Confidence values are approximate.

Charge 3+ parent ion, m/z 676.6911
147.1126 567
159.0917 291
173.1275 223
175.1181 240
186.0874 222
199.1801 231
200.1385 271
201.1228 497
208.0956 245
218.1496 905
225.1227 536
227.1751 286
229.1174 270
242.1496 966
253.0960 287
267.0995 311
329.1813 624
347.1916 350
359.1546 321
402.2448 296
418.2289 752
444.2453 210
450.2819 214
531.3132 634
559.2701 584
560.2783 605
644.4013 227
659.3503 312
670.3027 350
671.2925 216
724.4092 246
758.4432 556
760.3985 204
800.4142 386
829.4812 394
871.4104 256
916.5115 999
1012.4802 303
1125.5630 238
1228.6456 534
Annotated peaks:
- 147.1126: y1
- 186.0874: int AN
- 199.1801: int LL-CO
- 200.1385: y2-H2O
- 201.1228: y2-NH3
- 218.1496: y2
- 225.1227: b2-NH3
- 227.1751: int LL
- 242.1496: b2
- 329.1813: b3
- 347.1916: y3
- 359.1546: int KDD
- 418.2289: y4
- 444.2453: int SLKD
- 531.3132: y5
- 644.4013: y6
- 758.4432: y7
- 800.4142: b7
- 829.4812: y8
- 916.5115: y9
- 1228.6456: y12
Sequences that fit:
#1 IQSLKDDPSQSANLLAEAK, probability 0.99
Calculated mass: 2027.0535 Da
Precursor error: -1.0 ppm
Matched intensity: 65%
Cleavages seen: 12 of 18
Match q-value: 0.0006
Protein: Immunoglobulin G-binding protein A (spa, P38507)
Organism: Staphylococcus aureus
Precursor neutral mass: 2027.051 Da
Specificity: one end was not made by the enzyme
Order not fixed by the main ion series: I1-Q2, L4-D7, P8-Q10

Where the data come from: The biological material was derived from Homo sapiens. Sample details: strain: A549; material: cells; extract: streptavidin pull-down of biotinylated proteins. Protein cleavage by trypsin. Tandem mass spectra were obtained on Q Exactive HF by means of HCD fragmentation.